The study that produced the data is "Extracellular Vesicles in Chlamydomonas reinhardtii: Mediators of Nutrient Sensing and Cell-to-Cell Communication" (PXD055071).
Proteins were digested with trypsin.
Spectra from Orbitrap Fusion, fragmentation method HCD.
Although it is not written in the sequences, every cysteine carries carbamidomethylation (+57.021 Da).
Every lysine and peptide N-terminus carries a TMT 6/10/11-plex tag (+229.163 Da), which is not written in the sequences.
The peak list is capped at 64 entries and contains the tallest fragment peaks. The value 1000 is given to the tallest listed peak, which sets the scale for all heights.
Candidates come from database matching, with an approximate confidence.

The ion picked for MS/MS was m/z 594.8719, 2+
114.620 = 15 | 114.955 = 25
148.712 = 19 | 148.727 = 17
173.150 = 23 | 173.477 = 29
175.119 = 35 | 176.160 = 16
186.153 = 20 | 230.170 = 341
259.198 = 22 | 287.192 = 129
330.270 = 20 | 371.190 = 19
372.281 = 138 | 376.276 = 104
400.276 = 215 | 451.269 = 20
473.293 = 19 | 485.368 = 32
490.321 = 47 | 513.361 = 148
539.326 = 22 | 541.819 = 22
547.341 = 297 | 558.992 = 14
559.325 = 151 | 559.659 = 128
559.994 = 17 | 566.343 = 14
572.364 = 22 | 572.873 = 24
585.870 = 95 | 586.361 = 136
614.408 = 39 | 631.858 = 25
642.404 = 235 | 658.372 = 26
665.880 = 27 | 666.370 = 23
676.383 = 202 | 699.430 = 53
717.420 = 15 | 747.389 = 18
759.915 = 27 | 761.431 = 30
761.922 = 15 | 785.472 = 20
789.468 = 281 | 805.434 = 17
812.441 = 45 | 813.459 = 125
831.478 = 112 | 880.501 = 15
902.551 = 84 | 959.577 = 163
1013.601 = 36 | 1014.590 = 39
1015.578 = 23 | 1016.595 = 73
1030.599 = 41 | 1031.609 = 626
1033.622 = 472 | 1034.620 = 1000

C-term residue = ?
Lysine (K).

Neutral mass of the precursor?
The expression (m/z − 1.00728) × 2 evaluates to 1187.729 Da.

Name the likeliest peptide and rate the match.
GILEGNK, 99%

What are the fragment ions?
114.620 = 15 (unassigned) | 114.955 = 25 (unassigned)
148.712 = 19 (unassigned) | 148.727 = 17 (unassigned)
173.150 = 23 (unassigned) | 173.477 = 29 (unassigned)
175.119 = 35 (unassigned) | 176.160 = 16 (unassigned)
186.153 = 20 (unassigned) | 230.170 = 341 (tag ion)
259.198 = 22 (a_1) | 287.192 = 129 (b_1)
330.270 = 20 (unassigned) | 371.190 = 19 (unassigned)
372.281 = 138 (a_2) | 376.276 = 104 (y_1)
400.276 = 215 (b_2) | 451.269 = 20 (unassigned)
473.293 = 19 (y_2-NH3) | 485.368 = 32 (a_3)
490.321 = 47 (y_2) | 513.361 = 148 (b_3)
539.326 = 22 (unassigned) | 541.819 = 22 (unassigned)
547.341 = 297 (y_3) | 558.992 = 14 (unassigned)
559.325 = 151 (unassigned) | 559.659 = 128 (unassigned)
559.994 = 17 (unassigned) | 566.343 = 14 (unassigned)
572.364 = 22 (unassigned) | 572.873 = 24 (unassigned)
585.870 = 95 (precursor-H2O²⁺) | 586.361 = 136 (precursor-NH3²⁺)
614.408 = 39 (a_4) | 631.858 = 25 (unassigned)
642.404 = 235 (b_4) | 658.372 = 26 (y_4-H2O)
665.880 = 27 (unassigned) | 666.370 = 23 (unassigned)
676.383 = 202 (y_4) | 699.430 = 53 (b_5)
717.420 = 15 (unassigned) | 747.389 = 18 (unassigned)
759.915 = 27 (unassigned) | 761.431 = 30 (unassigned)
761.922 = 15 (unassigned) | 785.472 = 20 (unassigned)
789.468 = 281 (y_5) | 805.434 = 17 (unassigned)
812.441 = 45 (unassigned) | 813.459 = 125 (unassigned)
831.478 = 112 (unassigned) | 880.501 = 15 (unassigned)
902.551 = 84 (y_6) | 959.577 = 163 (unassigned)
1013.601 = 36 (unassigned) | 1014.590 = 39 (unassigned)
1015.578 = 23 (unassigned) | 1016.595 = 73 (unassigned)
1030.599 = 41 (unassigned) | 1031.609 = 626 (unassigned)
1033.622 = 472 (unassigned) | 1034.620 = 1000 (unassigned)

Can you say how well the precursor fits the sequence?
Calc. m/z 594.8713, error +1.1 ppm.

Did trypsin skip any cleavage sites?
Zero.

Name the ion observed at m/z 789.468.
m/z: 789.468 | Ion: y_5 | Description: the last 5 residues (LEGNK), charge 1+